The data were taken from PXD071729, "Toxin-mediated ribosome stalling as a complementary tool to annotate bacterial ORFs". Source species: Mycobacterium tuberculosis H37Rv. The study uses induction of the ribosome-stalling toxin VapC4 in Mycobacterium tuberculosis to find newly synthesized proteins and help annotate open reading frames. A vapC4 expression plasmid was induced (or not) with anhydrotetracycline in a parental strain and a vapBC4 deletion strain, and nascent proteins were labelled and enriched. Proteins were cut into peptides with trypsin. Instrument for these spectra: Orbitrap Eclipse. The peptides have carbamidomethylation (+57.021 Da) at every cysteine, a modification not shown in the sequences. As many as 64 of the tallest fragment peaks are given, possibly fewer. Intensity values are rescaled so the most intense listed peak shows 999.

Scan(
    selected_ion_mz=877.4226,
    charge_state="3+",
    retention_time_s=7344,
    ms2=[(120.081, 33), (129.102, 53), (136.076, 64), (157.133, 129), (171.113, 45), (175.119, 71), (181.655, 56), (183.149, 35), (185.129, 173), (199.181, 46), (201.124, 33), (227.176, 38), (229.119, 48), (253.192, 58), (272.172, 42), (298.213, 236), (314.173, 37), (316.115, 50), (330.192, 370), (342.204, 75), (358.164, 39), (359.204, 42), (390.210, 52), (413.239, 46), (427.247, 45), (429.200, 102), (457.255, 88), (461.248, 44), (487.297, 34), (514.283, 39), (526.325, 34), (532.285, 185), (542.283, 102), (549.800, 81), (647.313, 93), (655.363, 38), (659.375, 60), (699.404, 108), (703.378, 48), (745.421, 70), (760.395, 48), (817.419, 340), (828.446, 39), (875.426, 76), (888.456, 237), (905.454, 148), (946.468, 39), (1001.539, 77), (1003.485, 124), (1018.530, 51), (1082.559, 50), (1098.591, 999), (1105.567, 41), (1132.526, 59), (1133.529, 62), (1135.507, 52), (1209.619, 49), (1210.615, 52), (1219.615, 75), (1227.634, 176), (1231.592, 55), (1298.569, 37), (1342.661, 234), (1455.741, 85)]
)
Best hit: EAEPGSDHQLAYINSLCSSVLSPR
Confidence in the match: 0.90
Other possibilities: none found
PTMs: only the fixed ones; Elemental formula: C111H176N32O40S; Calculated monoisotopic mass: 2629.2442 Da; Precursor error: +0.7 ppm; Backbone bonds with an ion: 10 of 23; Taxon: Mycobacterium tuberculosis; Neutral mass: 2629.246 Da; Stretches of unproven order: E1-A11, S18-L21
Assignments:
mz,ion
175.119,y1
272.172,y2
359.204,y3
745.421,y7
905.454,y8
1018.530,y9
1105.567,y10
1219.615,y11
1135.507,b11
1298.569,b12
136.076,immonium Y
Probably co-isolated: ALILDEPLAGLDAASQR (2+, m/z 876.98): b2 185.129, b3 298.213, y3 390.210, y4 461.248, b5 526.325, y5 532.285, y6 647.313, b6 655.363, y7 760.395, y8 817.419, y9 888.456, y10 1001.539, y11 1098.591, y12 1227.634, y13 1342.661, y14 1455.741